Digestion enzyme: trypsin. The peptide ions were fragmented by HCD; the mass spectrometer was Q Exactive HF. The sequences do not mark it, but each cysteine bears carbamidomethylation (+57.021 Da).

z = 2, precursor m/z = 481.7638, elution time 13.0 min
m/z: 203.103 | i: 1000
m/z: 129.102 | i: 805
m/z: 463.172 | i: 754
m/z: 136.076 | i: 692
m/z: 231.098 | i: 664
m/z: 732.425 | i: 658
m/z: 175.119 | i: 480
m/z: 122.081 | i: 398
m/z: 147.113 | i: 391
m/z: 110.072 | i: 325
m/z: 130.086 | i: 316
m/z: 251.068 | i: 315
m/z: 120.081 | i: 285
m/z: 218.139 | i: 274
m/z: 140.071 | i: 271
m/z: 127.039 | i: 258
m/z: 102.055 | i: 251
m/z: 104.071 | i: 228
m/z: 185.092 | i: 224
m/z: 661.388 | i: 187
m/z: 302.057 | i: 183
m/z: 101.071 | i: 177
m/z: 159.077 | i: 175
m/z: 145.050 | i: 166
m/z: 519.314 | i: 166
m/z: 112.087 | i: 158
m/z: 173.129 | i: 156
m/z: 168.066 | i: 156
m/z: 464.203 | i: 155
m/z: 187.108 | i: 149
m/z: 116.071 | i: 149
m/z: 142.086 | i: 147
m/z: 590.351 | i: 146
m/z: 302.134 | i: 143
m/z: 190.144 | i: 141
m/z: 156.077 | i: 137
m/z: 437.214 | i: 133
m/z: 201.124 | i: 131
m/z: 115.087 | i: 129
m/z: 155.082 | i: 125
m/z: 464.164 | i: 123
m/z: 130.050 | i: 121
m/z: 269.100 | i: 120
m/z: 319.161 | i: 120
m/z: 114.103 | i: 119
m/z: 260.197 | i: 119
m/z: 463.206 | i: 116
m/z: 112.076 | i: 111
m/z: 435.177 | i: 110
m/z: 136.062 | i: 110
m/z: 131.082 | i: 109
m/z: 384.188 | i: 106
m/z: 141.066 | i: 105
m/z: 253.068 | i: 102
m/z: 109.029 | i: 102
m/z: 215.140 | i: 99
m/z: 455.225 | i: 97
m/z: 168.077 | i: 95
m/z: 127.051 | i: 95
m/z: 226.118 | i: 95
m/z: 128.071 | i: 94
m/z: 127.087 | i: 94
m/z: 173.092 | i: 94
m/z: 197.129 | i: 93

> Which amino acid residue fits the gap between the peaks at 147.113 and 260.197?
That is a gap of 113.084, so it matches leucine or isoleucine (L/I) (residue mass 113.084).

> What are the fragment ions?
y1 +K = 147.11, y2 +I = 260.20, y5 +STA = 519.31, y6 +A = 590.35, y7 +A = 661.39, y8 +A = 732.43, b2 +TE = 231.10, b3 +A = 302.13, y1-H2O = 129.10, y1-NH3 = 130.09, a2 = 203.10, immonium E = 102.06

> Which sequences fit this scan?
#1 TEAAASTAIK - almost certain

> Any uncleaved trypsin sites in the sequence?
Count: 0.

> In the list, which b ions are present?
b2 and b3.

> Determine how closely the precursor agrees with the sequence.
Theoretical m/z 481.7613; mass error +5.2 ppm.

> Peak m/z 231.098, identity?
At m/z 231.098 the ion is b2, which denotes the first 2 residues (TE), charge 1+.